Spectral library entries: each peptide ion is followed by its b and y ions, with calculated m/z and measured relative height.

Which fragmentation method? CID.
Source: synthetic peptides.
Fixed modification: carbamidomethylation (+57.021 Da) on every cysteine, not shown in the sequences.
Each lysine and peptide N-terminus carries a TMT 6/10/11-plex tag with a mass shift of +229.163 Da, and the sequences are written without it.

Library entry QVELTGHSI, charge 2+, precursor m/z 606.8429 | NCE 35
<pre>
#1 356.193	3 = y3
#2 358.229	2 = b1
#3 378.698	3 = y7(2+)
#4 413.214	3 = y4
#5 457.297	3 = b2
#6 497.780	40 = b7(2+)
#7 514.262	4 = y5
#8 541.296	100 = b8(2+)
#9 586.340	10 = b3
#10 627.346	3 = y6
#11 699.424	11 = b4
#12 756.389	3 = y7
#13 800.472	16 = b5
#14 855.457	1 = y8
#15 857.493	32 = b6
#16 994.552	3 = b7
</pre>

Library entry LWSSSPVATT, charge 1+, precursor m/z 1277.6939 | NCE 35
<pre>
#1 488.271	3 = y5
#2 529.334	21 = b2
#3 616.366	23 = b3
#4 703.398	33 = b4
#5 790.430	99 = b5
#6 887.482	3 = b6
#7 935.447	7 = y9
#8 986.551	76 = b7
#9 1057.588	97 = b8
#10 1158.636	100 = b9
</pre>

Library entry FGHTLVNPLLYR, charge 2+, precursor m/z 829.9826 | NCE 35
<pre>
#1 338.182	10 = y2
#2 377.239	38 = b1
#3 434.260	38 = b2
#4 442.763	19 = b6(2+)
#5 499.785	67 = b7(2+)
#6 544.827	10 = y9(2+)
#7 548.311	43 = b8(2+)
#8 571.319	43 = b3
#9 604.853	38 = b9(2+)
#10 641.867	10 = y11(2+)
#11 661.403	57 = y5
#12 672.367	38 = b4
#13 742.927	33 = b11(2+)
#14 775.446	81 = y6
#15 785.451	67 = b5
#16 874.515	52 = y7
#17 884.519	57 = b6
#18 987.599	71 = y8
#19 998.562	62 = b7
#20 1088.646	100 = y9
#21 1208.699	19 = b9
#22 1225.705	38 = y10
#23 1282.727	100 = y11
#24 1321.783	24 = b10
#25 1484.846	19 = b11
</pre>

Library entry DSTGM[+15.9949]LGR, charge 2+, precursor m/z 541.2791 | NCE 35
<pre>
#1 175.119	23 = y1
#2 232.140	4 = y2
#3 275.144	1 = y5(2+)
#4 325.668	1 = y6(2+)
#5 345.224	100 = y3
#6 369.184	7 = y7(2+)
#7 432.229	13 = b2
#8 492.260	6 = y4
#9 549.281	5 = y5
#10 590.298	19 = b4
#11 650.329	8 = y6
#12 737.334	86 = b5
#13 850.418	24 = b6
#14 907.439	37 = b7
</pre>

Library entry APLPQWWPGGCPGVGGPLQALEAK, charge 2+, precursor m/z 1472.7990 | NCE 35
<pre>
#1 447.313	4 = y2
#2 511.344	10 = b3
#3 576.355	5 = y3
#4 608.397	1 = b4
#5 689.440	8 = y4
#6 733.432	2 = y13(2+)
#7 736.456	12 = b5
#8 760.477	8 = y5
#9 870.469	3 = y16(2+)
#10 888.535	6 = y6
#11 918.996	10 = y17(2+)
#12 922.535	30 = b6
#13 1001.619	2 = y7
#14 1012.035	3 = y18(2+)
#15 1098.672	11 = y8
#16 1105.075	3 = y19(2+)
#17 1108.614	49 = b7
#18 1155.693	12 = y9
#19 1169.104	2 = y20(2+)
#20 1205.667	1 = b8
#21 1212.715	43 = y10
#22 1217.631	17 = y21(2+)
#23 1262.688	6 = b9
#24 1274.173	2 = y22(2+)
#25 1311.783	6 = y11
#26 1319.710	6 = b10
#27 1322.699	12 = y23(2+)
#28 1368.805	7 = y12
#29 1479.740	2 = b11
#30 1576.793	1 = b12
#31 1625.888	6 = y14
#32 1633.815	2 = b13
#33 1682.910	7 = y15
#34 1732.883	12 = b14
#35 1739.931	10 = y16
#36 1789.905	5 = b15
#37 1836.984	100 = y17
#38 1846.926	3 = b16
</pre>

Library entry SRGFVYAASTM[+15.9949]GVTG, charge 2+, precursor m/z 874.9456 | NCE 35
<pre>
#1 317.202	2 = b1
#2 473.303	5 = b2
#3 480.212	1 = y5
#4 505.785	6 = b7(2+)
#5 530.325	6 = b3
#6 541.303	11 = b8(2+)
#7 581.260	2 = y6
#8 584.819	6 = b9(2+)
#9 635.343	14 = b10(2+)
#10 668.292	14 = y7
#11 677.393	27 = b4
#12 708.861	33 = b11(2+)
#13 716.848	4 = y14(2+)
#14 737.372	67 = b12(2+)
#15 739.329	8 = y8
#16 776.462	25 = b5
#17 786.906	100 = b13(2+)
#18 810.366	34 = y9
#19 837.430	60 = b14(2+)
#20 939.525	21 = b6
#21 973.430	4 = y10
#22 1010.562	21 = b7
#23 1081.599	32 = b8
#24 1168.631	14 = b9
#25 1269.679	11 = b10
#26 1416.714	2 = b11
#27 1473.736	2 = b12
#28 1572.804	2 = b13
</pre>

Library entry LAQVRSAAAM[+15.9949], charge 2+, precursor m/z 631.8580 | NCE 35
<pre>
#1 237.090	4 = y2
#2 308.127	3 = y3
#3 343.254	25 = b1
#4 379.165	2 = y4
#5 399.263	21 = b5(2+)
#6 414.291	15 = b2
#7 425.216	11 = y8(2+)
#8 442.779	9 = b6(2+)
#9 460.735	15 = y9(2+)
#10 466.197	2 = y5
#11 478.298	9 = b7(2+)
#12 513.817	34 = b8(2+)
#13 542.350	22 = b3
#14 549.335	100 = b9(2+)
#15 641.418	9 = b4
#16 721.366	7 = y7
#17 797.519	5 = b5
#18 849.425	14 = y8
#19 884.552	1 = b6
#20 920.462	32 = y9
#21 955.589	3 = b7
#22 1026.626	7 = b8
#23 1097.663	8 = b9
</pre>

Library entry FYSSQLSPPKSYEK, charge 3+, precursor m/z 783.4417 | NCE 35
<pre>
#1 376.276	7 = y1
#2 377.239	6 = b1
#3 505.318	2 = y2
#4 540.302	6 = b2
#5 556.839	4 = y5(2+)
#6 605.366	10 = y6(2+)
#7 627.334	6 = b3
#8 653.892	100 = y7(2+)
#9 668.382	5 = y3
#10 697.408	21 = y8(2+)
#11 714.366	5 = b4
#12 753.950	7 = y9(2+)
#13 755.414	12 = y4
#14 797.456	6 = b10(2+)
#15 817.980	3 = y10(2+)
#16 840.972	5 = b11(2+)
#17 842.425	15 = b5
#18 861.496	3 = y11(2+)
#19 905.012	10 = y12(2+)
#20 922.503	3 = b12(2+)
#21 955.509	14 = b6
#22 986.543	17 = y13(2+)
#23 1042.541	30 = b7
#24 1112.672	2 = y5
#25 1209.724	5 = y6
#26 1236.646	1 = b9
#27 1306.777	10 = y7
#28 1393.809	3 = y8
</pre>

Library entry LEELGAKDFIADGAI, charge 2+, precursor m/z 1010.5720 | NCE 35
<pre>
#1 343.254	4 = b1
#2 472.297	12 = b2
#3 600.374	4 = b7(2+)
#4 601.339	31 = b3
#5 657.887	100 = b8(2+)
#6 714.424	12 = b4
#7 731.421	46 = b9(2+)
#8 771.445	4 = b5
#9 774.927	12 = y13(2+)
#10 787.963	58 = b10(2+)
#11 823.482	35 = b11(2+)
#12 842.482	8 = b6
#13 880.995	38 = b12(2+)
#14 945.025	12 = b14(2+)
#15 1306.720	4 = y11
#16 1314.767	8 = b8
#17 1419.804	4 = y12
#18 1461.835	4 = b9
</pre>